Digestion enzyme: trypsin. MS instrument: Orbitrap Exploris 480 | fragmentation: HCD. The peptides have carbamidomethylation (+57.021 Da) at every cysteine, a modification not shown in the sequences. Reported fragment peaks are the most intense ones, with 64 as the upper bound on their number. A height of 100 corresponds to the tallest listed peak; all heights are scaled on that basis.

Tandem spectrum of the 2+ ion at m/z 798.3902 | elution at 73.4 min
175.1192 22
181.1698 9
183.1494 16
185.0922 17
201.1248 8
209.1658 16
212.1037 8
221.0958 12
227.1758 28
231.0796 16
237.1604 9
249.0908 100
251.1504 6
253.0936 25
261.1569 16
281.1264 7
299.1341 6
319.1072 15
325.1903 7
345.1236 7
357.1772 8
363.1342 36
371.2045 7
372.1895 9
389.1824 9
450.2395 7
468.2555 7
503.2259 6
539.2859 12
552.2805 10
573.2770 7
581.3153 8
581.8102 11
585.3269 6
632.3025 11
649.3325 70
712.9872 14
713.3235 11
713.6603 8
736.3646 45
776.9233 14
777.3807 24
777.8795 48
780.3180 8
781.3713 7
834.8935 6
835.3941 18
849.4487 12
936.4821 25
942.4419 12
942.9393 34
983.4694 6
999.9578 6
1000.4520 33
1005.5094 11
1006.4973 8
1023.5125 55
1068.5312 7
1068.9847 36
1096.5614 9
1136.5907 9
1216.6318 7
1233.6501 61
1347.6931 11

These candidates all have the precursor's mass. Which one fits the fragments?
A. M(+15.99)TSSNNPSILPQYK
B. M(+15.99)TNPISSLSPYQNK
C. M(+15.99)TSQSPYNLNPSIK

It is B, M(+15.99)TNPISSLSPYQNK. Matches (b and y ions) = 2 for A, 13 for B and 2 for C.

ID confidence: almost certain, 99%
Assigned peaks: b2-CH4SO (185.09) | int(IS) (201.12) | int(NP) (212.10) | a2 (221.10) | b2-H2O (231.08) | b2 (249.09) | y2 (261.16) | b3-CH4SO (299.13) | int(NPI) (325.19) | b3-H2O (345.12) | b3 (363.13) | y3-H2O (371.20) | y3-NH3 (372.19) | int(PYQ) (389.18) | int(PYQN) (503.23) | y4 (552.28) | b5 (573.28) | int(PISSLS) (585.33) | y5-NH3 (632.30) | y5 (649.33) | y6 (736.36) | y7 (849.45) | y8 (936.48) | y9-H2O (1005.51) | y9 (1023.51) | y10 (1136.59) | y11-NH3 (1216.63) | y11 (1233.65) | y12 (1347.69)